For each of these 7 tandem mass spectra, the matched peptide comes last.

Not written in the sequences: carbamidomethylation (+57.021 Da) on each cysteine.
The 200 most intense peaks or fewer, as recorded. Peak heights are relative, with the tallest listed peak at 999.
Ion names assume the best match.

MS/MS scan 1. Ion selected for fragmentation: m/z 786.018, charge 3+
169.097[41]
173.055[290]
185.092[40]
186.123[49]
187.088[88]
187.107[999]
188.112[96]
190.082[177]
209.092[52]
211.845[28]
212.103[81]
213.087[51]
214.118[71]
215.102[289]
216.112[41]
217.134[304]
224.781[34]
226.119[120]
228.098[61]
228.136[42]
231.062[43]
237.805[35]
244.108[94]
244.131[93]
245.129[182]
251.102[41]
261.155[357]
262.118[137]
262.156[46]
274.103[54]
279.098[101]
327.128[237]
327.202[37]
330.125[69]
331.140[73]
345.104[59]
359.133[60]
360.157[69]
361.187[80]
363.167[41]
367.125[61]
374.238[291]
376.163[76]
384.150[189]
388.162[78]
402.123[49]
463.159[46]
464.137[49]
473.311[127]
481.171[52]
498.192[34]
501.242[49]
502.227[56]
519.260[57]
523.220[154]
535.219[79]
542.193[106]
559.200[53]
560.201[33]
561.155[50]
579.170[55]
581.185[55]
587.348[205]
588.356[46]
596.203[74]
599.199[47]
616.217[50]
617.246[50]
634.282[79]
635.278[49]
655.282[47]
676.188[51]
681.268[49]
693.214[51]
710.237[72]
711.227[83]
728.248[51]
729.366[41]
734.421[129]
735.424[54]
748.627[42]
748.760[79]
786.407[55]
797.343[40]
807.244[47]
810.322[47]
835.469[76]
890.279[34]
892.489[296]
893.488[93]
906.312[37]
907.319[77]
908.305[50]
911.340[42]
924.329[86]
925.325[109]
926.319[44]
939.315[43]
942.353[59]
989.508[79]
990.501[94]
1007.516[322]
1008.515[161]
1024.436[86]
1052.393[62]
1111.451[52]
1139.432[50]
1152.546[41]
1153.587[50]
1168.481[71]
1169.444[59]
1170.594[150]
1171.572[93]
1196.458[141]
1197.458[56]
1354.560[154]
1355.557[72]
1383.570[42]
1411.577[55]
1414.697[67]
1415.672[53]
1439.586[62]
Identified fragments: int. DG at 173.06, int. DP-CO at 185.09, int. NV-CO at 186.12, a2 at 187.11, a2 isotope at 188.11, int. PN at 212.10, int. DP at 213.09, int. NV at 214.12, b2 at 215.10, int. PF-CO at 217.13, int. LN at 228.14, int. DD at 231.06, y2-NH3 at 244.13, int. PF at 245.13, int. YD-CO at 251.10, y2 at 261.16, int. FN at 262.12, y2 isotope at 262.16, int. DGT at 274.10, int. YD at 279.10, int. PND at 327.13, int. NVL at 327.20, b3 at 330.13, int. DDN at 345.10, int. DPF at 360.16, int. FNV at 361.19, int. TFN at 363.17, y3 at 374.24, int. DNGP at 384.15, int. DDNG at 402.12, y4 at 473.31, int. DPFY at 523.22, b5 at 559.20, b5 isotope at 560.20, y5 at 587.35, y5 isotope at 588.36, b6-NH3 at 599.20, b6 at 616.22, y6 at 734.42, y6 isotope at 735.42, y7 at 835.47, y8 at 892.49, y8 isotope at 893.49, b9-H2O at 924.33, b9-NH3 at 925.33, b9 at 942.35, y9-H2O at 989.51, y9-NH3 at 990.50, y9 at 1007.52, y9 isotope at 1008.52, b11-NH3 at 1169.44, y10 at 1170.59, y12 at 1414.70
Sequences that fit:
1. DVDDNGPNDPFYDGTFNVLNK (near certain)
Mods: none; Theoretical neutral mass: 2355.0291 Da; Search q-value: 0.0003; Observed mass: 2355.032 Da

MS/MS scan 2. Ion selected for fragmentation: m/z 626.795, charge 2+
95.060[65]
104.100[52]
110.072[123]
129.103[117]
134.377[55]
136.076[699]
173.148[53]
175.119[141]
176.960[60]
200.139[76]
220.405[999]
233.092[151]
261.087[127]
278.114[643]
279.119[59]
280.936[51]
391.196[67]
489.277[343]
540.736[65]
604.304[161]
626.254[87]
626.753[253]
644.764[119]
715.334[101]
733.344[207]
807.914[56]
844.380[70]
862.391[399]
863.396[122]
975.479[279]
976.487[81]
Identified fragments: imm. Y at 136.08, y1 at 175.12, b2-NH3 at 261.09, b2 at 278.11, b2 isotope at 279.12, b3 at 391.20, y4 at 489.28, y5 at 604.30, y6-H2O at 715.33, y6 at 733.34, y7-H2O at 844.38, y7 at 862.39, y7 isotope at 863.40, y8 at 975.48, y8 isotope at 976.49
Sequences that fit:
1. YNIEEDGKER (near certain)
Mods: none; Theoretical neutral mass: 1251.5731 Da; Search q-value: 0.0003; Observed mass: 1251.575 Da

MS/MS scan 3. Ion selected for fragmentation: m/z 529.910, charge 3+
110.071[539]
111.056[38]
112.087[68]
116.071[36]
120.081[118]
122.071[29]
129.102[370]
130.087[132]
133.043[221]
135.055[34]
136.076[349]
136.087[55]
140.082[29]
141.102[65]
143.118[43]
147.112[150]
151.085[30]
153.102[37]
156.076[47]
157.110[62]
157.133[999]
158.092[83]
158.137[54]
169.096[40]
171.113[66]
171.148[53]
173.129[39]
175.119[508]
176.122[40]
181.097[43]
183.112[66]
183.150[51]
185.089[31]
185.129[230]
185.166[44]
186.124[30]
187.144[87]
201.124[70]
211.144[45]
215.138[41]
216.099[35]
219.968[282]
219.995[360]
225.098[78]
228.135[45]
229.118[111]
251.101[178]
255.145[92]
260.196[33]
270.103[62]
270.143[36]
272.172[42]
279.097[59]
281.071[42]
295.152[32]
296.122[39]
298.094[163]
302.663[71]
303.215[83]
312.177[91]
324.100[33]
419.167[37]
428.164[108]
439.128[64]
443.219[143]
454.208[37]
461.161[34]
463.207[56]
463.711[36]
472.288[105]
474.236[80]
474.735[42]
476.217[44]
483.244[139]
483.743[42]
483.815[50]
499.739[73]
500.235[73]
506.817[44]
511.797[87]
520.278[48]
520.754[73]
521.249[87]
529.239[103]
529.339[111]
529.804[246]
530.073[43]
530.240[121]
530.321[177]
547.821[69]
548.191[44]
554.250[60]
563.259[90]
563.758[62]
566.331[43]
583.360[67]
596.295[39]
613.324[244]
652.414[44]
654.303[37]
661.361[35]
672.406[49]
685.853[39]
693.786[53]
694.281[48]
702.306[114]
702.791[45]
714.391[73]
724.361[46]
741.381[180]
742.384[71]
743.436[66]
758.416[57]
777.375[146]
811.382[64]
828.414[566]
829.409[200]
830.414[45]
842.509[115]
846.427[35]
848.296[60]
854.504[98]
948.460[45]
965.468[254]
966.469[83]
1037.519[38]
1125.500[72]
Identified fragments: imm. H at 110.07, imm. R-NH3 at 112.09, imm. C(cam) at 133.04, imm. Y at 136.08, int. GI-CO at 143.12, y1-H2O at 157.11, a2 at 157.13, y1-NH3 at 158.09, a2 isotope at 158.14, int. GI at 171.11, y1 at 175.12, y1 isotope at 176.12, b2 at 185.13, int. LD-CO at 201.12, int. SQ at 216.10, int. HS at 225.10, int. LD at 229.12, int. DY-CO at 251.10, int. CH-CO at 270.10, y4-NH3++ at 270.14, int. DY at 279.10, y2-NH3 at 295.15, int. CH at 298.09, y2 at 312.18, int. YC at 324.10, int. DYC at 439.13, y3 at 443.22, int. YCH at 461.16, y8-H2O++ at 474.24, y8-H2O++ isotope at 474.74, y8++ at 483.24, y8++ isotope at 483.74, int. YCHS at 548.19, y9-H2O++ at 554.25, y9++ at 563.26, y9++ isotope at 563.76, y5-NH3 at 596.30, y5 at 613.32, y11-NH3++ at 693.79, y11++ at 702.31, y6-NH3 at 724.36, y6 at 741.38, y6 isotope at 742.38, y7-NH3 at 811.38, y7 at 828.41, y8-NH3 at 948.46, y8 at 965.47, y8 isotope at 966.47, y9 at 1125.50
Sequences that fit:
1. ALDYCHSQGIMHR (near certain)
Mods: only the fixed ones; Theoretical neutral mass: 1586.7082 Da; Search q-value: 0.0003; Observed mass: 1586.708 Da

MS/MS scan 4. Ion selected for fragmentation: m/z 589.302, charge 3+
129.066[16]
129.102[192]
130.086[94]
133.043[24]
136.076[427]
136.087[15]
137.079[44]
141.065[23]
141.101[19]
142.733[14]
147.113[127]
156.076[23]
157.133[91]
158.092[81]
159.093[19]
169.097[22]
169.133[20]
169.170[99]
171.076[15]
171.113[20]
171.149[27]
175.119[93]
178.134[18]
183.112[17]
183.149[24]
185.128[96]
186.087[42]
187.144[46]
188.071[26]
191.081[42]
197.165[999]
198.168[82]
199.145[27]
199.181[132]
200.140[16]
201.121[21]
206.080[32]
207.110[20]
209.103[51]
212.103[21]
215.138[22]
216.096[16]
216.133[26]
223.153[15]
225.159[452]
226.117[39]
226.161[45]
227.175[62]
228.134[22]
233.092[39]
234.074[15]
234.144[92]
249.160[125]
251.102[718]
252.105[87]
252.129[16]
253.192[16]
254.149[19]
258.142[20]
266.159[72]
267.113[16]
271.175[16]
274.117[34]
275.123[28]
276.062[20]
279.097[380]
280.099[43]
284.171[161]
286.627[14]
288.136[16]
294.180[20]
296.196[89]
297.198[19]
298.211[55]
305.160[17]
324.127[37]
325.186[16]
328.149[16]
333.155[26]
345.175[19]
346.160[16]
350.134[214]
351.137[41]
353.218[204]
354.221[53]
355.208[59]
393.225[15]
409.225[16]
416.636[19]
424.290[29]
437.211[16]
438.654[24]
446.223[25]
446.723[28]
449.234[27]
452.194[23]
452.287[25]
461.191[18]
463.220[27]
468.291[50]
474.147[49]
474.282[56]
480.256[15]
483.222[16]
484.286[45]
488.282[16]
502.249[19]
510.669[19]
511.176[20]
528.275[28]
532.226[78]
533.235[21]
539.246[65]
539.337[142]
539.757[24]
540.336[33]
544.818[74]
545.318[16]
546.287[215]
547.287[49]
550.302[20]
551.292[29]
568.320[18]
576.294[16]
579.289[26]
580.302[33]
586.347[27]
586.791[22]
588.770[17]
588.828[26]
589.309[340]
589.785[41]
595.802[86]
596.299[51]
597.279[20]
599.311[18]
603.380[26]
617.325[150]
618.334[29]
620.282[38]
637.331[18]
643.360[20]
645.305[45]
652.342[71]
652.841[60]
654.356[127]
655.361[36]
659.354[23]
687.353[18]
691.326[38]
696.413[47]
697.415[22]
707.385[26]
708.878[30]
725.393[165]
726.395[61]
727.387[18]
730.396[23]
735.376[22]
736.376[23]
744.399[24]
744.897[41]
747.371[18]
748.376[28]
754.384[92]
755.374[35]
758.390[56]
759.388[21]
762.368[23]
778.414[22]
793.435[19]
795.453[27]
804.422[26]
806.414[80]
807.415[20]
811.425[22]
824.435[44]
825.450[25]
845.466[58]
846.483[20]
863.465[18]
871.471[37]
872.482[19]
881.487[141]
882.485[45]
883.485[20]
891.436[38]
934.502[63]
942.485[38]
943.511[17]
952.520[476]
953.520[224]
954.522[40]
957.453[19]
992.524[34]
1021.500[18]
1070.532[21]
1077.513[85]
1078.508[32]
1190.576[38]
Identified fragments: y1-H2O at 129.10, y1-NH3 at 130.09, imm. Y at 136.08, imm. Y isotope at 137.08, y1 at 147.11, y2-H2O at 216.13, y2 at 234.14, a2 at 251.10, a2 isotope at 252.11, b2 at 279.10, b2 isotope at 280.10, int. AIL at 298.21, int. GEH at 324.13, y3-NH3 at 345.18, int. HHA at 346.16, b3 at 350.13, b3 isotope at 351.14, int. IGEH at 437.21, y8++ at 446.22, y8++ isotope at 446.72, y4 at 449.23, int. GEHH at 461.19, b4 at 463.22, y5-H2O at 528.28, y5 at 546.29, y5 isotope at 547.29, b5 at 576.29, y11-H2O++ at 586.79, y11++ at 595.80, y11++ isotope at 596.30, y6-H2O at 599.31, y6 at 617.33, y6 isotope at 618.33, y12++ at 652.34, y12++ isotope at 652.84, y13++ at 708.88, y7-H2O at 736.38, y14++ at 744.40, y14++ isotope at 744.90, y7 at 754.38, y8 at 891.44, y10 at 1077.51, y10 isotope at 1078.51, y11 at 1190.58
Sequences that fit:
1. DYAILIGEHHAPSQSK (near certain)
Mods: none; Theoretical neutral mass: 1764.8795 Da; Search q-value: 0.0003; Observed mass: 1764.884 Da

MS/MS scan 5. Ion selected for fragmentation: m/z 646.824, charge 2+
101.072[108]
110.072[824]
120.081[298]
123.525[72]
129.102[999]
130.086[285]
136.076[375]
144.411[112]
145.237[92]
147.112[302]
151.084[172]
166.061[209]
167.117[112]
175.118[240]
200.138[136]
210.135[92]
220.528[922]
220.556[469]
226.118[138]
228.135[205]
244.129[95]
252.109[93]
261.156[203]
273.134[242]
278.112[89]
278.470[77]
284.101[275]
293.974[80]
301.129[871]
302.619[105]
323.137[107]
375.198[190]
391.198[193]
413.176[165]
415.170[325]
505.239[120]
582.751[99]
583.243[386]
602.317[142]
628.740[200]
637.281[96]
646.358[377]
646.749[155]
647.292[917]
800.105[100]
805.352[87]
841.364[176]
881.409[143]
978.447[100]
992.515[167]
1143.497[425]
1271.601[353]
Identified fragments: imm. H at 110.07, y1-H2O at 129.10, y1-NH3 at 130.09, imm. Y at 136.08, y1 at 147.11, y2-NH3 at 244.13, y2 at 261.16, a2 at 273.13, b2 at 301.13, y3 at 375.20, int. NIY at 391.20, b3 at 415.17, int. NIYN at 505.24, y5 at 602.32, b6 at 805.35, y8 at 992.52
Sequences that fit:
1. YHNIYNINNK (near certain)
Mods: none; Theoretical neutral mass: 1291.6309 Da; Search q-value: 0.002; Observed mass: 1291.633 Da

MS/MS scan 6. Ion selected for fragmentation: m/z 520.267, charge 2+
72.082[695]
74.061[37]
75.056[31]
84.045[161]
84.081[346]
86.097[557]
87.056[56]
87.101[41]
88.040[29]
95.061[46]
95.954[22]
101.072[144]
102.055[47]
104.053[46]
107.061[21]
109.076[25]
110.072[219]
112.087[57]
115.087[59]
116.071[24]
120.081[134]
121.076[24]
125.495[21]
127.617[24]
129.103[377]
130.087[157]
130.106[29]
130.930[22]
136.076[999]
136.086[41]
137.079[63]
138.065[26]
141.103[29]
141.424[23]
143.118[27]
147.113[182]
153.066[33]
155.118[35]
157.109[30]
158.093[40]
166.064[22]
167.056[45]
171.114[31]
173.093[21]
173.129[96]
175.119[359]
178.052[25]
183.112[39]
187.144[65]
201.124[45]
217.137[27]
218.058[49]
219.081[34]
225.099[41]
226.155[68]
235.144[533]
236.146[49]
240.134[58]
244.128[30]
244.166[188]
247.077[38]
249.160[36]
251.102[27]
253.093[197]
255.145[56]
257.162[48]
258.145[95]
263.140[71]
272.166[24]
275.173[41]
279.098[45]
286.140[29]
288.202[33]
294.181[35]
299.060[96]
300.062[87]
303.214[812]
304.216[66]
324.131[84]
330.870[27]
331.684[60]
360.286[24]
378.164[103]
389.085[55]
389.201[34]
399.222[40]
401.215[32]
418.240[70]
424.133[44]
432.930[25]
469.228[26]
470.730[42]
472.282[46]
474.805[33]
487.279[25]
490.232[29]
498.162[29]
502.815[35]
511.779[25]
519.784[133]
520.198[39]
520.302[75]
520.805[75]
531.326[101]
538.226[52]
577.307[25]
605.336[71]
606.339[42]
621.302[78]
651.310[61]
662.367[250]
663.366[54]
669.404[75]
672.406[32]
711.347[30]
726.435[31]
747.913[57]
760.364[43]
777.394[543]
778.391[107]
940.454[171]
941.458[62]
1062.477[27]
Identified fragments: imm. V at 72.08, imm. K-NH3 at 84.08, imm. L/I at 86.10, imm. L/I isotope at 87.10, imm. D at 88.04, imm. M at 104.05, imm. R-NH3 at 112.09, imm. Y at 136.08, imm. Y isotope at 137.08, y1-H2O at 157.11, y1-NH3 at 158.09, y1 at 175.12, int. DM-CO at 219.08, a2 at 235.14, a2 isotope at 236.15, int. DK at 244.13, int. DM at 247.08, int. YD-CO at 251.10, y4-H2O++ at 257.16, b2 at 263.14, int. YD at 279.10, y2 at 303.21, y2 isotope at 304.22, y5++ at 331.68, b3 at 378.16, y6++ at 389.20, y3-NH3 at 401.22, y3 at 418.24, y7++ at 470.73, y4 at 531.33, y5 at 662.37, y5 isotope at 663.37, y6-NH3 at 760.36, y6 at 777.39, y6 isotope at 778.39, y7 at 940.45, y7 isotope at 941.46
Sequences that fit:
1. VYDMIDKR (near certain)
Mods: none; Theoretical neutral mass: 1038.5168 Da; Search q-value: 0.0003; Observed mass: 1038.519 Da

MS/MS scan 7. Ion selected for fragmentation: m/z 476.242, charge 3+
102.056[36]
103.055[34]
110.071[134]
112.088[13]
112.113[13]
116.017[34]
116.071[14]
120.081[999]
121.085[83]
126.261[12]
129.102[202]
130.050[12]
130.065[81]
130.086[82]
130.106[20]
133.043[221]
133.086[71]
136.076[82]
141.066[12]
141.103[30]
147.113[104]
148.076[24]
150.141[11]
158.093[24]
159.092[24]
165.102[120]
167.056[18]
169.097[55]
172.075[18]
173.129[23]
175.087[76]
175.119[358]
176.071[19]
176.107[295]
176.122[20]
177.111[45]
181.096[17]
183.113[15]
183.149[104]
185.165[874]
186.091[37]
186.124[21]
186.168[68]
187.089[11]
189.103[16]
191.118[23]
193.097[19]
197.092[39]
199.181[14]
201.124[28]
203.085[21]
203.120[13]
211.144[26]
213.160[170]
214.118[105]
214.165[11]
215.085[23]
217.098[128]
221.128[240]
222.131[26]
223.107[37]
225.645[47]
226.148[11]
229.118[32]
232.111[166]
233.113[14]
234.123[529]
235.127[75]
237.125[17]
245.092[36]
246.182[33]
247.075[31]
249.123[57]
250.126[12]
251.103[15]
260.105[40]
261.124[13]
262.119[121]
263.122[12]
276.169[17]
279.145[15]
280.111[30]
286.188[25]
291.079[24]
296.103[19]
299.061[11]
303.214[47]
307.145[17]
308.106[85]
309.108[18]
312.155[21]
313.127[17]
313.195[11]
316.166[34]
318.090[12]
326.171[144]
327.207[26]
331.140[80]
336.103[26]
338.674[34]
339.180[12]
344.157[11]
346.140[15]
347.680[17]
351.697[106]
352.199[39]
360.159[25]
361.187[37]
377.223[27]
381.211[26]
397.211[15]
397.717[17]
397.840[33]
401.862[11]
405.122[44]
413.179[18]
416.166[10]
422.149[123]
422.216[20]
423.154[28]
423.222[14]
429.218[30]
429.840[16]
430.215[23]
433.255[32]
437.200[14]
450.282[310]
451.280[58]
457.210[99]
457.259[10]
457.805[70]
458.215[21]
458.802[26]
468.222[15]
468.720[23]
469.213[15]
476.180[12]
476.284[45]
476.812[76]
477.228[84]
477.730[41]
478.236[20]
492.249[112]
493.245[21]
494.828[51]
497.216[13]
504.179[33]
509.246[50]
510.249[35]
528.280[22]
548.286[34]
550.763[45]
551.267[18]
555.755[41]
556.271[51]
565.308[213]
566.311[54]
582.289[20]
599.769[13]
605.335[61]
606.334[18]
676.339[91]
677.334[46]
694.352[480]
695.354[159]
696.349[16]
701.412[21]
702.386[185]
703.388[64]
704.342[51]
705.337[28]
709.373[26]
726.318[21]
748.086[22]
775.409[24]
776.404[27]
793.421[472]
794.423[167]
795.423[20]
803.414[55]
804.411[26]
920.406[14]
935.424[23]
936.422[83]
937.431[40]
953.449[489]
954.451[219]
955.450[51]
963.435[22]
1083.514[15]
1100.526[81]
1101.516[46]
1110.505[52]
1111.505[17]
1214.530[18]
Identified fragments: imm. E at 102.06, imm. R-NH3 at 112.09, imm. F at 120.08, imm. F isotope at 121.09, imm. C(cam) at 133.04, y1-NH3 at 158.09, y1 at 175.12, y1 isotope at 176.12, a2 at 185.17, int. VN-CO at 186.12, a2 isotope at 186.17, int. VE-CO at 201.12, b2 at 213.16, int. VN at 214.12, b2 isotope at 214.17, y3++ at 225.65, y3++ isotope at 226.15, int. VE at 229.12, int. CV-CO at 232.11, int. CV-CO isotope at 233.11, int. NF-CO at 234.12, int. NF-CO isotope at 235.13, int. CV at 260.11, int. NF at 262.12, int. NF isotope at 263.12, int. FK at 276.17, int. FC-CO at 280.11, y2-NH3 at 286.19, y2 at 303.21, int. FC at 308.11, int. FC isotope at 309.11, y5-H2O++ at 338.67, y5-H2O++ isotope at 339.18, y5++ at 347.68, int. VNF at 361.19, y6++ at 397.21, int. NFC at 422.15, int. NFC isotope at 423.15, y3-NH3 at 433.26, y3 at 450.28, y7-H2O++ at 468.22, y7-NH3++ at 468.72, int. CVED at 504.18, y4-NH3 at 548.29, y8++ at 550.76, y8++ isotope at 551.27, y4 at 565.31, y4 isotope at 566.31, y5-H2O at 676.34, y5 at 694.35, y5 isotope at 695.35, y6-H2O at 775.41, y6 at 793.42, y6 isotope at 794.42, y6 2nd isotope at 795.42, y7-NH3 at 936.42, y7-NH3 isotope at 937.43, y7 at 953.45, y7 isotope at 954.45, y7 2nd isotope at 955.45, y8 at 1100.53
Sequences that fit:
1. LVNFCVEDFKR (near certain)
Mods: only the fixed ones; Theoretical neutral mass: 1425.7075 Da; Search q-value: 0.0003; Observed mass: 1425.704 Da

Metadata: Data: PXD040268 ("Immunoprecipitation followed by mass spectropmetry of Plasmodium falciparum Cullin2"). Sample from Plasmodium falciparum 3D7. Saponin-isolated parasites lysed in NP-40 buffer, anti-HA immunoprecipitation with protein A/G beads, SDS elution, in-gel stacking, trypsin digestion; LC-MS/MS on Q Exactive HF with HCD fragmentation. Experimental condition: material: asexual blood-stage parasites (saponin-isolated); genotype: PfCullin-2-cDDHA knock-in (HA-tagged); treatment: bait PfCullin-2-HA; extract: anti-HA immunoprecipitate. Proteins were digested with trypsin. The measurements used Q Exactive HF as the mass spectrometer and HCD for fragmentation.